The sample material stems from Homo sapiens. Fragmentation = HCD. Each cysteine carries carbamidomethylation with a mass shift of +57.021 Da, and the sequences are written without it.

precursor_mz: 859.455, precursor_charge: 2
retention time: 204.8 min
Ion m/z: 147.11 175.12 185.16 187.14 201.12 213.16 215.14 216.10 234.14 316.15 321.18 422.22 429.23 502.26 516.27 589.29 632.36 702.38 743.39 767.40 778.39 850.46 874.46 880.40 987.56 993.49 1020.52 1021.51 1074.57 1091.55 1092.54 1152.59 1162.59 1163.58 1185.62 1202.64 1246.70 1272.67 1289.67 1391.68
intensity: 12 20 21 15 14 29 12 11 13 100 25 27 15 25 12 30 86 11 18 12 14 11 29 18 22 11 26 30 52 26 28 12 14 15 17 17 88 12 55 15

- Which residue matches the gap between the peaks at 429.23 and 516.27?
  Peak-to-peak difference 87.04; matches serine (S), residue mass 87.03.

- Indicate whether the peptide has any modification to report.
  No, nothing to report.

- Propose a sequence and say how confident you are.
  SDLLSQSLNQPLTSSK (0.98)

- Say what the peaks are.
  {"316.15": "b3", "632.36": "y6", "1289.67": "y12", "1074.57": "y10", "874.46": "y8", "422.22": "y4", "321.18": "y3", "987.56": "y9", "743.39": "y7-NH3", "1202.64": "y11", "1185.62": "y11-NH3", "429.23": "b4", "187.14": "internal LT-CO", "201.12": "internal LS", "234.14": "y2", "147.11": "y1", "215.14": "internal LT", "516.27": "b5", "216.10": "internal SQ"}
Likely co-fragmented peptide: IVINNAAGNFISPTER (2+, m/z 858.46): y1 175.12, b2 213.16, y4 502.26, y5 589.29, y6 702.38, y9 1020.52, y10 1091.55, y11 1162.59